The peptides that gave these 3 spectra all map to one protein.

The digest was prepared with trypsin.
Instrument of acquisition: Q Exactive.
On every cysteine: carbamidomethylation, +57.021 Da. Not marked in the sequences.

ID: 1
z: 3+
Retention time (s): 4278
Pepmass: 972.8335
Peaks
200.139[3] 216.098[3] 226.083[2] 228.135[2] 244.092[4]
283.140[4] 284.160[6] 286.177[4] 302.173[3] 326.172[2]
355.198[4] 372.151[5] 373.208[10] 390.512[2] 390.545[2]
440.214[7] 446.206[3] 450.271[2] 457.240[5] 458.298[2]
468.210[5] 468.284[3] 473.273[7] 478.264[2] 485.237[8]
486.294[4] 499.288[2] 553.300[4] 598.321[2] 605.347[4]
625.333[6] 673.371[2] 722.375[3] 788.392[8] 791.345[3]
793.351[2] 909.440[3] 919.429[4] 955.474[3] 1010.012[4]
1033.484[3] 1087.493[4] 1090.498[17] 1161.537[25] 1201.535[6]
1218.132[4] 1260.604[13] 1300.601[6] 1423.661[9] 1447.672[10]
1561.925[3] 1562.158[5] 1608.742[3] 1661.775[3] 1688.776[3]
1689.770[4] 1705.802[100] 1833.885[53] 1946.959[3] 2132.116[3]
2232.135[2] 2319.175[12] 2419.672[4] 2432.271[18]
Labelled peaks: y4 (478.264), y5 (625.333), y6 (788.392), y7 (919.429), y8 (1033.484), y9 (1090.498), y10 (1161.537), y11 (1260.604), y12 (1423.661), y14 (1608.742), y15 (1705.802), y16 (1833.885), y17 (1946.959), y20 (2232.135), y21 (2319.175), y22 (2432.271), b4 (372.151), b5 (485.237), b6 (598.321), y15-NH3 (1688.776), b5-NH3 (468.210), a5 (457.240), int(NI-CO) (200.139), int(EN-CO) (216.098), int(EN-H2O) (226.083), int(NI) (228.135), int(EN) (244.092), int(PGQ) (283.140), int(LST-H2O) (284.160), int(TIA) (286.177), int(LST) (302.173), int(STIA) (373.208), int(PGQY) (446.206), y15-NH3 isotope (1689.770)
Top hit: GAENILSTIAIKPGQYVAGNMYFTTTR (99%)

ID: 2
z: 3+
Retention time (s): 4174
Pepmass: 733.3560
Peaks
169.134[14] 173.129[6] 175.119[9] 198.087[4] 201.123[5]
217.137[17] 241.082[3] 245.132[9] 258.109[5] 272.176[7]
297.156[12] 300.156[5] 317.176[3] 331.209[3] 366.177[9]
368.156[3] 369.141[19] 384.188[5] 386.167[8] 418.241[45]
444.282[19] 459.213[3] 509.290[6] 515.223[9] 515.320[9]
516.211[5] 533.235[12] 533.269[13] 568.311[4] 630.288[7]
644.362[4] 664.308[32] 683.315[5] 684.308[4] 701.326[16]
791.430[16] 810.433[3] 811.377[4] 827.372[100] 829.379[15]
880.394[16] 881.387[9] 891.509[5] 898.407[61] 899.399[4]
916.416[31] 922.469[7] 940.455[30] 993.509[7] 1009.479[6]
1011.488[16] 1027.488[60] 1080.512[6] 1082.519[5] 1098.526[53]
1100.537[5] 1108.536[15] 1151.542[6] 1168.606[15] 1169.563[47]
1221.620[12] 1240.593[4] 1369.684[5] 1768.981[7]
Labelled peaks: y1 (175.119), y3 (331.209), y4 (418.241), y5 (533.269), y6 (664.308), y7 (827.372), y8 (940.455), y9 (1027.488), y10 (1098.526), y11 (1169.563), y13 (1369.684), b2 (258.109), b3 (386.167), b4 (533.235), b5 (630.288), b6 (701.326), b7 (829.379), b8 (916.416), b10 (1100.537), y9-H2O (1009.479), y10-H2O (1080.512), y11-H2O (1151.542), b2-NH3 (241.082), b3-H2O (368.156), b3-NH3 (369.141), b4-H2O (515.223), b4-NH3 (516.211), b6-H2O (683.315), b7-H2O (811.377), b8-H2O (898.407), b9-H2O (1011.488), b10-H2O (1082.519), b12-H2O (1240.593), int(SL-CO) (173.129), int(SL) (201.123), int(PAQ) (297.156), int(PAQS) (384.188), int(PAQSLA) (568.311)
Top hit: QEQFPAQSLAASLYMDSGVR (99%)
Likely also present: LMLDAMFEAPSIK (2+), giving b2 (245.132), y4 (444.282), y5 (515.320), y6 (644.362), y7 (791.430), y8 (922.469), y9 (993.509), y10 (1108.536), y11 (1221.620)

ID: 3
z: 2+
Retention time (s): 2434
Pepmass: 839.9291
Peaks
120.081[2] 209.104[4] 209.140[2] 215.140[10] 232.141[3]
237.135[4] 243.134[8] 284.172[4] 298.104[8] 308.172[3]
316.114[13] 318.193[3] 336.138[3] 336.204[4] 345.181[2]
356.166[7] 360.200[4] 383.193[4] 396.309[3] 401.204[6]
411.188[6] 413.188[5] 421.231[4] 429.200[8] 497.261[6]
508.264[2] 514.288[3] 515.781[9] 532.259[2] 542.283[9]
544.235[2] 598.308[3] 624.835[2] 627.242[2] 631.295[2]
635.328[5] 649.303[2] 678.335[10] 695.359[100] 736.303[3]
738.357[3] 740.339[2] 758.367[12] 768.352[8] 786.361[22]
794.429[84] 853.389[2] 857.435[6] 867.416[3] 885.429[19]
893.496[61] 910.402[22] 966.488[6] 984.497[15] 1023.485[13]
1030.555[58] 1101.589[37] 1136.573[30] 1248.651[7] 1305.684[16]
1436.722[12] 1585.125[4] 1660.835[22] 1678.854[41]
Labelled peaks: y2 (232.141), y3 (360.200), y4 (497.261), y5 (598.308), y6 (695.359), y7 (794.429), y8 (893.496), y9 (1030.555), y9++ (515.781), y10 (1101.589), y11 (1248.651), y11++ (624.835), y12 (1305.684), y13 (1436.722), b2 (243.134), b6 (649.303), b7 (786.361), b8 (885.429), b9 (984.497), y6-NH3 (678.335), b3-H2O (356.166), b4-H2O (413.188), b6-H2O (631.295), b7-H2O (768.352), b8-H2O (867.416), b9-H2O (966.488), a2 (215.140), a7 (758.367), a8 (857.435), p (1678.854), int(AH) (209.104), int(HV-CO) (209.140), int(HV) (237.135), int(AHV) (308.172), int(MGF) (336.138), int(HVV) (336.204), Imm-F (120.081)
Top hit: ELMGFAHVVPTHQGR (99%)

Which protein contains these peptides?
Tyrosine phenol-lyase (tpl, A0A0B7GY79, Treponema phagedenis).

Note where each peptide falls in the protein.
ELMGFAHVVPTHQGR (92-106), GAENILSTIAIKPGQYVAGNMYFTTTR (107-133), QEQFPAQSLAASLYMDSGVR (364-383).

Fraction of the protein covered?
62 out of 463 residues (13%).